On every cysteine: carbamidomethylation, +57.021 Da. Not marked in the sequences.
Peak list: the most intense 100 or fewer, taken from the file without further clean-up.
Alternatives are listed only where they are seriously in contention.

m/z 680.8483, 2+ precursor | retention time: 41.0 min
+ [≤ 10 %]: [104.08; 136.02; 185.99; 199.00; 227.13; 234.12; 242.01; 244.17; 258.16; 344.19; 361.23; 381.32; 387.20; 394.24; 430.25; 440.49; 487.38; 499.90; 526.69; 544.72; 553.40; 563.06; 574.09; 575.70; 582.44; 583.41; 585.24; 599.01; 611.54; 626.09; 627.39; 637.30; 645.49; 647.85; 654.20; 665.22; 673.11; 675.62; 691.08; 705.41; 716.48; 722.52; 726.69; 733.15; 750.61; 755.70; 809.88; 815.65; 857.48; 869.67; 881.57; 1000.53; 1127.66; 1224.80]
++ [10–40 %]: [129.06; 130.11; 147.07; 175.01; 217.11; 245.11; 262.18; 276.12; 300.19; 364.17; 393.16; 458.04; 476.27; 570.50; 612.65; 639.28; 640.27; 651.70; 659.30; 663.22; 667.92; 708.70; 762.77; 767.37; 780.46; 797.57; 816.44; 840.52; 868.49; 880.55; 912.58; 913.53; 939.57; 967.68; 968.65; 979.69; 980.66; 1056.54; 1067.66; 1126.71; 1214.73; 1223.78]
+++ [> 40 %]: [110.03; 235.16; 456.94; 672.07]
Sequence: HPFVLQYAEEK
Chance of being right: 0.99
Modified residues: none; Calculated monoisotopic mass: 1359.6823 Da; Intensity explained: 37%; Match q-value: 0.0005; Protein: Uncharacterized protein (TGME49_206710, S8F8M9); Position in protein: 337-347; Neutral mass: 1359.682 Da
Fragment ions:
147.07	y1
276.12	y2
476.27	y4
639.28	y5
767.37	y6
880.55	y7
979.69	y8
1126.71	y9
1223.78	y10
612.65	y10^2
235.16	b2
722.52	b6
1214.73	b10
130.11	y1-NH3
258.16	y2-H2O
387.20	y3-H2O
217.11	b2-H2O
364.17	b3-H2O
705.41	b6-NH3
868.49	b7-NH3
939.57	b8-NH3
1067.66	b9-H2O
672.07	precursor-H2O^2
136.02	immonium Y
869.67	b7-NH3 isotope
881.57	y7 isotope
980.66	y8 isotope
1127.66	y9 isotope
1224.80	y10 isotope

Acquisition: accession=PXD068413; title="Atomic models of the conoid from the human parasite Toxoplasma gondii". The sample was obtained from Toxoplasma gondii. The digestion used trypsin. For these measurements the instrument was Orbitrap Eclipse. Low-resolution MS/MS; allow 0.5 m/z on fragment masses.